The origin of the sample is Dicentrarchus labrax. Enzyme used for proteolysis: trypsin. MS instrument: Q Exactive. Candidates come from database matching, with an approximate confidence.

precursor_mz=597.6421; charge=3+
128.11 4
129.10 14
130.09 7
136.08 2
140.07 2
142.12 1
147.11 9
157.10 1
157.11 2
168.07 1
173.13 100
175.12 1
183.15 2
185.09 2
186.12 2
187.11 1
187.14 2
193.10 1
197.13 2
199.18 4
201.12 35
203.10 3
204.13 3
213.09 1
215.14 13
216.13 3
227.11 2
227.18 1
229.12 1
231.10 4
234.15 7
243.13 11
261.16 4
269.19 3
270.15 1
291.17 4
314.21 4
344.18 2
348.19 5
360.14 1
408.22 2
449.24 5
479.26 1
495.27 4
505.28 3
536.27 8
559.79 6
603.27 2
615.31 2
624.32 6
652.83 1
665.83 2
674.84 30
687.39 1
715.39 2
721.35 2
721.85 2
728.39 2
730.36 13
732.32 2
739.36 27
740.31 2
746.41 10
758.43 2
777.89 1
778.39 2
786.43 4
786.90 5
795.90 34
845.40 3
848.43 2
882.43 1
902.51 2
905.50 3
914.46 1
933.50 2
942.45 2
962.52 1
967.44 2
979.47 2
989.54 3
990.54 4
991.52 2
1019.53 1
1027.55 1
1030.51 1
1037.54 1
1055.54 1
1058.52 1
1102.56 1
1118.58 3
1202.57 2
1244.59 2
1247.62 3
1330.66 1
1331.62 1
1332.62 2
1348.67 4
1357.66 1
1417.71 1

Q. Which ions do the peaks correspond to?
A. 129.10: y1-18, 130.09: y1-17, 147.11: y1, 173.13: a2, 199.18: int LL-28, 201.12: b2, 203.10: int ET-28, 213.09: int ET-18, 215.14: int LE-28, 216.13: y2-18, 227.18: int LL, 231.10: int ET, 234.15: y2, 243.13: int LE, 291.17: y3, 314.21: b3, 344.18: int LET, 348.19: y4, 360.14: int ETE, 449.24: y5, 495.27: y10^2, 536.27: y6, 559.79: y11^2, 615.31: y12-18^2, 624.32: y12^2, 665.83: y13-18^2, 674.84: y13^2, 728.39: y8-18, 730.36: y14-18^2, 739.36: y14^2, 746.41: y8, 786.90: y15-18^2, 795.90: y15^2, 902.51: y9, 989.54: y10, 990.54: y10 iso1, 1118.58: y11, 1247.62: y12, 1330.66: y13-18, 1348.67: y13

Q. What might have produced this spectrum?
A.
1. SLLETEESRPISTGGSK, probability 99%